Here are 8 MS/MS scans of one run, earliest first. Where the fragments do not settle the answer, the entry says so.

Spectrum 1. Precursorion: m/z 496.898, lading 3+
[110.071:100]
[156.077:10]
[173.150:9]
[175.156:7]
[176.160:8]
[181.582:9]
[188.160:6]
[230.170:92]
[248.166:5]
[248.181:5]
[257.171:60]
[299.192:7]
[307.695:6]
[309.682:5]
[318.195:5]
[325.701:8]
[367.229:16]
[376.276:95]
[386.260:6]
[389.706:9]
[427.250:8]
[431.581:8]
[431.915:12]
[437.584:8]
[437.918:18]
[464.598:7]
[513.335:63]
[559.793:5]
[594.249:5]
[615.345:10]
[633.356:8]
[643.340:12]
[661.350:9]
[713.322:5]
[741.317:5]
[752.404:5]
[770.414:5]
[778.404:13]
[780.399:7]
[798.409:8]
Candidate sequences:
1. (+229.16)-S(+79.97)QS(+79.97)FHHK(+229.16), 90%
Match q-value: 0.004
Peak annotations: 110.071 (Imm-H), 230.170 (tag ion), 257.171 (y2^2+), 325.701 (y3^2+), 376.276 (y1), 427.250 (b2-H3PO4), 513.335 (y2), 594.249 (b3-H3PO4), 633.356 (y3-NH3), 741.317 (b4-H3PO4)

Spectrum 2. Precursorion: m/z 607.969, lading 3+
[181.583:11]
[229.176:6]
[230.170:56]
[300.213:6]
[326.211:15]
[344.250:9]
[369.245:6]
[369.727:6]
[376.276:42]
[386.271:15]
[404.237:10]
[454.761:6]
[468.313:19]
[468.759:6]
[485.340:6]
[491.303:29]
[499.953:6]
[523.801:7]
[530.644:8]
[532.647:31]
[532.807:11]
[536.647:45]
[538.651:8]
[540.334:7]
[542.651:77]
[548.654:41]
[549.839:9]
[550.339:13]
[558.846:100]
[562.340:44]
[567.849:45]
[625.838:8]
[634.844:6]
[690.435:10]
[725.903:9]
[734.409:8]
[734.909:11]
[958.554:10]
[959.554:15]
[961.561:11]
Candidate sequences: unassigned

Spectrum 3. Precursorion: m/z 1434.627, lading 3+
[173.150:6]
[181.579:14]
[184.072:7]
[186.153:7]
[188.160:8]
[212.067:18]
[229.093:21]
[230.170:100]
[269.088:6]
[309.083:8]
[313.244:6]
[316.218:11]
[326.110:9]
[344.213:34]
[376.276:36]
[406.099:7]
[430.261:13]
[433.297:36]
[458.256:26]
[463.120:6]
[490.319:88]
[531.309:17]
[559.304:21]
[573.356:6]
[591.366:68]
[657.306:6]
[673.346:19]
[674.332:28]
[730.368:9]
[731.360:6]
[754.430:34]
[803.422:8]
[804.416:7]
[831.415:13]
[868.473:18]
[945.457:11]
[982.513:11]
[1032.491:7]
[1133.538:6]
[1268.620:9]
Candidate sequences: unassigned

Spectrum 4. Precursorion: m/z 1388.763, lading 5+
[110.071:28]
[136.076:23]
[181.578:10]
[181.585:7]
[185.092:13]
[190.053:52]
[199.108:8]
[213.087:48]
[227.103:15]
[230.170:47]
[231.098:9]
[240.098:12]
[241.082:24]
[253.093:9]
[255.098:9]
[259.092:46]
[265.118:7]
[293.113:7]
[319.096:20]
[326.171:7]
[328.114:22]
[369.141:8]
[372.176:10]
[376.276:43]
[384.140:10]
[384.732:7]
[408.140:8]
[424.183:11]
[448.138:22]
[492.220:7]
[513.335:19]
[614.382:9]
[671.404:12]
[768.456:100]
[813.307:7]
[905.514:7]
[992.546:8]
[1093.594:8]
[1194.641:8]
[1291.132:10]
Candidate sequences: none found

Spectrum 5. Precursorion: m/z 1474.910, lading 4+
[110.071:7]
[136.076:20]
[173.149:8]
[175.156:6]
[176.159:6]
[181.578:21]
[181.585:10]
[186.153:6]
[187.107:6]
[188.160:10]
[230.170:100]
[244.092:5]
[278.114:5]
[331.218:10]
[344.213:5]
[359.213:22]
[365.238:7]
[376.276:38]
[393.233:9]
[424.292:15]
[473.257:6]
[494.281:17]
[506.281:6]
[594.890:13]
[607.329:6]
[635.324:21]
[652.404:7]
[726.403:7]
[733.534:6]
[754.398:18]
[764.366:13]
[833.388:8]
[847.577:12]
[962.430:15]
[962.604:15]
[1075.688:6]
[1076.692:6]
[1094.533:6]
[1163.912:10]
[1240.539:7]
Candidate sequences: no confident match

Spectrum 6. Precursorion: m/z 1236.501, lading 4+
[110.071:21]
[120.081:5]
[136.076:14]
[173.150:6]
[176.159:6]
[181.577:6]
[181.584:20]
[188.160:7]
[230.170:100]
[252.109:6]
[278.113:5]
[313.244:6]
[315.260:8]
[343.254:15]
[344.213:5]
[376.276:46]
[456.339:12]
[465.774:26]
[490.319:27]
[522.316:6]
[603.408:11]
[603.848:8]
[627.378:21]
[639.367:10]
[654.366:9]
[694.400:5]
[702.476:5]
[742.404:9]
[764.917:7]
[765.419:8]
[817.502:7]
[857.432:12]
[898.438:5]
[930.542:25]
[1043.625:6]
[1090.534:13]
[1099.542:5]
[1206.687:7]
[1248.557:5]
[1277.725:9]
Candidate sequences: unidentified

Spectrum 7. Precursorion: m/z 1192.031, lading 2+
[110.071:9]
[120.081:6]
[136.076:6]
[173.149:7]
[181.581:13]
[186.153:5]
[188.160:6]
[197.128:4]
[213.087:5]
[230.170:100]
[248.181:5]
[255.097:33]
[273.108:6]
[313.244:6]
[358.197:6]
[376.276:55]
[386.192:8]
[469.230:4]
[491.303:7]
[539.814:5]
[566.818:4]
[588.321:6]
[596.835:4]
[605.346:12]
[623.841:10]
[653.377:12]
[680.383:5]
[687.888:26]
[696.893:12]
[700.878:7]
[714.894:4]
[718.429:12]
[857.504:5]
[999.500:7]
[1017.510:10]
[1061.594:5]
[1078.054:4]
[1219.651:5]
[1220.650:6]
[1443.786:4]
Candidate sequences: no peptide assigned

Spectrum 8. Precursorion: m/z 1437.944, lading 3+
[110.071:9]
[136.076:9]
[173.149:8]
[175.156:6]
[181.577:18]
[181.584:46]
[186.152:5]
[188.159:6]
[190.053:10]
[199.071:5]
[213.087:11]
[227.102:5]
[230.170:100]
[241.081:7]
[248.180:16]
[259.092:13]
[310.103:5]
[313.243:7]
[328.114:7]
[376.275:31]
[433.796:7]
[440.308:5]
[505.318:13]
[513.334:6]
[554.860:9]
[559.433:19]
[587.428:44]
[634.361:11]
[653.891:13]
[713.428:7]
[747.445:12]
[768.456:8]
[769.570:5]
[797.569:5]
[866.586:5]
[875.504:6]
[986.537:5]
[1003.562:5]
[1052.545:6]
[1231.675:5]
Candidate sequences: unidentified

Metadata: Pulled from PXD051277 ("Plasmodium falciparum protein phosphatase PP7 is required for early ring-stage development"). The sample comes from Plasmodium falciparum 3D7. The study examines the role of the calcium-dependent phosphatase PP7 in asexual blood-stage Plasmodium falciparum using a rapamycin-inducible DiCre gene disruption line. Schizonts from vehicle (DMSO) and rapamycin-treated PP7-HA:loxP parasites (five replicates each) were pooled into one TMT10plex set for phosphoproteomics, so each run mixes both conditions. Conditions of this sample: strain: 3D7 DiCre PP7-HA:loxP; material: schizonts (saponin-lysed parasite pellet); medium: RPMI 1640 with Albumax II in human erythrocytes; extract: SMOAC phosphopeptide enrichment, basic reversed-phase fractionation; tmt channels: vehicle (DMSO) vs rapamycin-induced PP7 disruption, 5 each; fraction: fraction 4. Digested with trypsin. Instrument = Orbitrap Eclipse; fragmentation = HCD.